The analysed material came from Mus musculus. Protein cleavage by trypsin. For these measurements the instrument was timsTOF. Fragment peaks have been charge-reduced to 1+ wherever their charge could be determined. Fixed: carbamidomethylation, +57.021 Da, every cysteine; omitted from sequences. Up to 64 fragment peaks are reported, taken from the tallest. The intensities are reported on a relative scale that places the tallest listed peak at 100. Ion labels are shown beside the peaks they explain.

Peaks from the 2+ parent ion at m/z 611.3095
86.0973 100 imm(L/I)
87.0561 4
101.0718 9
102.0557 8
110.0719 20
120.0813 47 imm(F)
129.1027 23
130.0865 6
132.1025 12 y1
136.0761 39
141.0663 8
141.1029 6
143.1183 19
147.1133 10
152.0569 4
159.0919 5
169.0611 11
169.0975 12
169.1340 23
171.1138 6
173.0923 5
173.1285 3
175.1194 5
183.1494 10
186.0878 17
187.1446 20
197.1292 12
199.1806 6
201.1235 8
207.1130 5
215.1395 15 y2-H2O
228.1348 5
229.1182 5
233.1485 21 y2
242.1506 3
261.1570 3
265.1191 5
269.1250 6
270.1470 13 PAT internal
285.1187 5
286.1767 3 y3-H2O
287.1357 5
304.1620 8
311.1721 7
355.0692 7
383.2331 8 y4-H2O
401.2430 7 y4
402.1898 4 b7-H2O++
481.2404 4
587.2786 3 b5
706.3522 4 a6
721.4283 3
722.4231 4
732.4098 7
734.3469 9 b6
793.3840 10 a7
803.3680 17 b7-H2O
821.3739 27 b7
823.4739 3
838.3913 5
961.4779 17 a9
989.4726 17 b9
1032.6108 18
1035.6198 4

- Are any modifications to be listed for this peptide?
  The answer is no.

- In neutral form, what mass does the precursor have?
  In daltons, 1220.604, from (m/z − 1.00728) × 2.

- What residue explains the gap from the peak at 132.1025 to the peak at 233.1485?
  Gap 101.0460: threonine (T), residue mass 101.0477.

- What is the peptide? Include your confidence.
  DRDVTFSPATI
Assignment confidence: 99%